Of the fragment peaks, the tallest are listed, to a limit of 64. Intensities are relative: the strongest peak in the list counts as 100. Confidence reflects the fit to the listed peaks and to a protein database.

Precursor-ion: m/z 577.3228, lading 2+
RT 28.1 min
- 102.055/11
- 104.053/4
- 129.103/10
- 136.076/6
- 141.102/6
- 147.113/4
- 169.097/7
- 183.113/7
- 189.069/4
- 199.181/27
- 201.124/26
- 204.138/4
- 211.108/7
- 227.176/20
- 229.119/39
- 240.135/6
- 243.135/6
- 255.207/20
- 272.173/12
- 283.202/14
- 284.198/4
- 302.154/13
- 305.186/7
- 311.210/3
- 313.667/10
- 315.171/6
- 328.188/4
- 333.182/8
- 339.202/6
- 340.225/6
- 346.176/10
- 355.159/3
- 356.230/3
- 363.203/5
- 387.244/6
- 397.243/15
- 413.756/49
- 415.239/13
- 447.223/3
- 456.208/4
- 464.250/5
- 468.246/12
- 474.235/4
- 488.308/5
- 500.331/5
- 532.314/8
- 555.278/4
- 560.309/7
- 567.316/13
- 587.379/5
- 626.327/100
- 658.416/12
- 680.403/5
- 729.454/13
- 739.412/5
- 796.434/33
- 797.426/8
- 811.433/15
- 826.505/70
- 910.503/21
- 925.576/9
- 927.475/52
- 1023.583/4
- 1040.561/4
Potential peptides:
#1 LLMGIPQEPR (tentative)
#2 ILMGLPQEPR (tentative)
Precursor neutral mass: 1152.631 Da
Fragment annotation for the leading candidate: 102.055 [imm. E], 104.053 [imm. M], 199.181 [a2+], 227.176 [b2+], 272.173 [y2+], 302.154 [internal-LMG], 313.667 [y5++], 339.202 [internal-IPQ], 387.244 [a4+], 415.239 [b4+], 468.246 [internal-IPQE], 626.327 [y5+], 739.412 [y6+], 796.434 [y7+], 927.475 [y8+], 1040.561 [y9+]
Further peaks fit a co-eluting peptide: EVVPAAVEVLK, charge 2, m/z 577.35; its peaks: 147.113 [y1+], 229.119 [b2+], 328.188 [b3+], 488.308 [y4+], 567.316 [b6+], 587.379 [y5+], 658.416 [y6+], 729.454 [y7+], 826.505 [y8+], 925.576 [y9+]

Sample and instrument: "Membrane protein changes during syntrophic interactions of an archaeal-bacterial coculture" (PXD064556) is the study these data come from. The study covers Nitratidesulfovibrio vulgaris str. Hildenborough and Methanococcus maripaludis S2. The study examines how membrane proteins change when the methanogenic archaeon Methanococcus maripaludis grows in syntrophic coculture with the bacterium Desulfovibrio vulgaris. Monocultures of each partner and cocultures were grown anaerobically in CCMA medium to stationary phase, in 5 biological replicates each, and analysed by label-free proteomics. Sample details: treatment: monoculture; material: whole cells; medium: CCMA medium, anaerobic, 37 °C; time: stationary phase. Protease for the digest: trypsin. The fragmentation method was HCD, and the measurements were made on Orbitrap Exploris 480.